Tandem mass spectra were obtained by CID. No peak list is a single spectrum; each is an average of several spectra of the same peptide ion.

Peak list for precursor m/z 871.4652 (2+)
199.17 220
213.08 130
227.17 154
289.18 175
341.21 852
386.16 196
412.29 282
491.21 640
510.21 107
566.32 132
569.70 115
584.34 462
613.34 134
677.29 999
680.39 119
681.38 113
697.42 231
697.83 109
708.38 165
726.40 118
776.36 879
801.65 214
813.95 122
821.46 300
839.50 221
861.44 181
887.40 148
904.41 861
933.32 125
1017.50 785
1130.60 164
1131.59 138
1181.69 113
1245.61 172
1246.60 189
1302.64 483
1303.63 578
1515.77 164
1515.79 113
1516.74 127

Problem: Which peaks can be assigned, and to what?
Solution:
ion	m/z
y4	491.21
y5	677.29
y6	776.36
y7	904.41
y8	1017.50
y9	1130.60
y10	1245.61
y11	1302.64
y13	1515.77
b2	227.17
b3	341.21
y7-NH3	887.40
b7-NH3	708.38
b8-NH3	821.46
a2	199.17
int. NVGD	386.16
y9 M+1	1131.59
y10 M+1	1246.60
y11 M+1	1303.63

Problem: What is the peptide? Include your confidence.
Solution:
#1 IINVGDLIQVWSNDR 0.99

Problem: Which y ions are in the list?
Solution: y4, y5, y6, y7, y8, y9, y10, y11 and y13.

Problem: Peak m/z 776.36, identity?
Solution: The signal at m/z 776.36 corresponds to y6, namely the last 6 residues (VWSNDR), charge 1+.